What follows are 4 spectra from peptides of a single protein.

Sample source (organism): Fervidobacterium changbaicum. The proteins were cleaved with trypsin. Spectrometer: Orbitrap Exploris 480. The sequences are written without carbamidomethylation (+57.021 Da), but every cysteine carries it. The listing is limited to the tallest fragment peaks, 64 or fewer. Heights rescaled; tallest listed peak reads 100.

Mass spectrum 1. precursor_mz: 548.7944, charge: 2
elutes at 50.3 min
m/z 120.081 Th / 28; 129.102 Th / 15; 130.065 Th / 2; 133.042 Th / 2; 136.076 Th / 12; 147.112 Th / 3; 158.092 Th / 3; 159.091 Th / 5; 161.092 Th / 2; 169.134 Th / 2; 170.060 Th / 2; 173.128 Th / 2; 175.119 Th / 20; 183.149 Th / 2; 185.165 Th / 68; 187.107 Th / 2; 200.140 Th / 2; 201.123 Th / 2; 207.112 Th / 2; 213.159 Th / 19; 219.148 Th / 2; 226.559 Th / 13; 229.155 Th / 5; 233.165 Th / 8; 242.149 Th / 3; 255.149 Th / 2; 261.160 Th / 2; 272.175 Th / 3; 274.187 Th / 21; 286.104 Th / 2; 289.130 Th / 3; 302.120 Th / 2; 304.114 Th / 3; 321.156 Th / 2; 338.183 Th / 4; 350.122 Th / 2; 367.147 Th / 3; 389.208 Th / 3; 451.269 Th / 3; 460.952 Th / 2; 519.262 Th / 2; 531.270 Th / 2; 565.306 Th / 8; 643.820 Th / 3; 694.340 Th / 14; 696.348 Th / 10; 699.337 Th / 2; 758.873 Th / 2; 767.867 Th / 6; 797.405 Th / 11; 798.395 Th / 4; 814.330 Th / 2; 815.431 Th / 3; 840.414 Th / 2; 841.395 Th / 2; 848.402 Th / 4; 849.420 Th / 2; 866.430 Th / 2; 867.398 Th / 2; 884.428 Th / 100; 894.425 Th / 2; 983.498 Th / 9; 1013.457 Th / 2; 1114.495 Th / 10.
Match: LVSTMNIYR
ID confidence: 0.99
Assigned peaks:
y1	175.119
y2	338.183
y3	451.269
y4	565.306
y5	696.348
y6	797.405
y7	884.428
y8	983.498
b2	213.159
y1-NH3	158.092
y2-NH3	321.156
y7-NH3	867.398
a2	185.165
internal VS	187.107
imm Y	136.076

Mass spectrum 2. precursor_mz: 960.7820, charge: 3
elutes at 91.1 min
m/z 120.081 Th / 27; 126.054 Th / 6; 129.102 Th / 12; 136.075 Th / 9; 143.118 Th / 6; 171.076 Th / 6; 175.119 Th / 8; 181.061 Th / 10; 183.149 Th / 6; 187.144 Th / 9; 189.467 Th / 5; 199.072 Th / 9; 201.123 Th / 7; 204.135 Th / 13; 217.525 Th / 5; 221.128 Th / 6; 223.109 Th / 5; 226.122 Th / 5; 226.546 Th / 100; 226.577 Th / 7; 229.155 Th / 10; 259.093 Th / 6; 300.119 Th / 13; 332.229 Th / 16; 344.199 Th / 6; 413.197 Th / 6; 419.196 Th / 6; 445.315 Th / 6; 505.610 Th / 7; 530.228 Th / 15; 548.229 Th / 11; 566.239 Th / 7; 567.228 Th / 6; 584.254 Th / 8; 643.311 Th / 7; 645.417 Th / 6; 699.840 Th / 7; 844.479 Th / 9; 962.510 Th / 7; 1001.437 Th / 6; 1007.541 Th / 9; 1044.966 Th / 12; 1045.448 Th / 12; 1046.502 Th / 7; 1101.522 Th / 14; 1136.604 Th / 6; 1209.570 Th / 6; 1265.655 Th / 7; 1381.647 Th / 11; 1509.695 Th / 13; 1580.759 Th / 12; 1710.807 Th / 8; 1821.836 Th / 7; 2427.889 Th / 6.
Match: ESTFTIISYEEAEDEEYAQEALKGK
ID confidence: 0.99
Assigned peaks:
y2	204.135
y3	332.229
y4	445.315
y8	844.479
y9	1007.541
y10	1136.604
y11	1265.655
y13	1509.695
y14	1580.759
y17++	1001.437
y18++	1044.966
y19++	1101.522
b5	566.239
y1-H2O	129.102
y16-NH3	1821.836
b2-H2O	199.072
b3-H2O	300.119
b5-H2O	548.229
imm F	120.081
imm Y	136.075

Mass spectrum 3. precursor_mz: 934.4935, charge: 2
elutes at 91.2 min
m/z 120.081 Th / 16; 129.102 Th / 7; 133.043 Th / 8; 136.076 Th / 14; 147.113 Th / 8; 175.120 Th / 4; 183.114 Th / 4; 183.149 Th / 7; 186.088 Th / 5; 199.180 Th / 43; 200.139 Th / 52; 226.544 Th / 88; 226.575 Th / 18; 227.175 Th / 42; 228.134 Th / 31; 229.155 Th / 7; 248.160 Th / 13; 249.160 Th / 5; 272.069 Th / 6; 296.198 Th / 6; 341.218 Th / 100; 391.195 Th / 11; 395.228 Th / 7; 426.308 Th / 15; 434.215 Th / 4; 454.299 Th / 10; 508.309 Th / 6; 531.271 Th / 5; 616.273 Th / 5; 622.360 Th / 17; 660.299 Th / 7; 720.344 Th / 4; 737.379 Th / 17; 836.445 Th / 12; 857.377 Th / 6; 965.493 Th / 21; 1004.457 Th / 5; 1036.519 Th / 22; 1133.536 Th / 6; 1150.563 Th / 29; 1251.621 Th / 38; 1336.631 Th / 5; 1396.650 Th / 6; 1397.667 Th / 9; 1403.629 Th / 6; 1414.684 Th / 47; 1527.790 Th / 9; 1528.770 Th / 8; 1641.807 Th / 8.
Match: LINIYTNAEVDNLFTK
ID confidence: 0.99
Assigned peaks:
y1	147.113
y2	248.160
y3	395.228
y4	508.309
y5	622.360
y6	737.379
y7	836.445
y8	965.493
y9	1036.519
y10	1150.563
y11	1251.621
y12	1414.684
y14	1641.807
b2	227.175
b3	341.218
b4	454.299
y1-H2O	129.102
y6-NH3	720.344
y10-NH3	1133.536
y12-NH3	1397.667
a2	199.180
a4	426.308
internal NA	186.088
internal IN-CO	200.139
internal IN	228.134
internal NIY	391.195
imm F	120.081
imm Y	136.076

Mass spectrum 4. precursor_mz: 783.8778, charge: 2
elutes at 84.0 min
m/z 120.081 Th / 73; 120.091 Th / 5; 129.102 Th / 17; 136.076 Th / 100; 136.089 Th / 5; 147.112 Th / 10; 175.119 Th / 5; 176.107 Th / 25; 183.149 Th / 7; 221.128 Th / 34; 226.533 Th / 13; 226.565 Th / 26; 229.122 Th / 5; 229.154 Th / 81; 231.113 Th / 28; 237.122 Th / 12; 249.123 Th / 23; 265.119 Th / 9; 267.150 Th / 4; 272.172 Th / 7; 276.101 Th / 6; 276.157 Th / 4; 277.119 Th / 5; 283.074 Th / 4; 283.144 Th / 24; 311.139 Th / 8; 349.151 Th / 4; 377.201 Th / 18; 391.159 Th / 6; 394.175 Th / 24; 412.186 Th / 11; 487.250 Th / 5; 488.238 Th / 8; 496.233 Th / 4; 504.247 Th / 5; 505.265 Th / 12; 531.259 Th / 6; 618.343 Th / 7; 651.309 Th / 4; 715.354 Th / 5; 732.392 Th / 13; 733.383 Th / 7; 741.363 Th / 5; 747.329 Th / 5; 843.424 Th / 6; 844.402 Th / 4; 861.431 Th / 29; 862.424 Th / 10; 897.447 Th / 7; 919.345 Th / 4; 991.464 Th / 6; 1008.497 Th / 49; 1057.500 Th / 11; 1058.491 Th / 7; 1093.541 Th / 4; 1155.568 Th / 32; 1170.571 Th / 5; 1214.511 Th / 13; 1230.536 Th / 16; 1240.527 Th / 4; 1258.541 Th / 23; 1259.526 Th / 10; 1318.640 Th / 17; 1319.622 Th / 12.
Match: FTYFFENLQTEK
ID confidence: 0.99
Assigned peaks:
y1	147.112
y2	276.157
y3	377.201
y4	505.265
y5	618.343
y6	732.392
y7	861.431
y8	1008.497
y9	1155.568
y10	1318.640
b2	249.123
b3	412.186
y1-H2O	129.102
y4-H2O	487.250
y4-NH3	488.238
y6-NH3	715.354
y7-H2O	843.424
y7-NH3	844.402
y8-NH3	991.464
y8-NH3++	496.233
y10-NH3++	651.309
b2-H2O	231.113
b3-H2O	394.175
a2	221.128
internal TY-CO	237.122
internal TY	265.119
internal FE	277.119
internal YF-CO	283.144
internal YF	311.139
internal FEN	391.159
internal FENL	504.247
imm F	120.081
imm Y	136.076

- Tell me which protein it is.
  IMP cyclohydrolase (CBS1_04930, A0ABX5QRN1).

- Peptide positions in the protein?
  ESTFTIISYEEAEDEEYAQEALKGK (295-319), FTYFFENLQTEK (324-335), LVSTMNIYR (350-358), LINIYTNAEVDNLFTK (405-420).

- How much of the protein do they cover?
  They cover 14% of the protein, 62 of its 432 residues.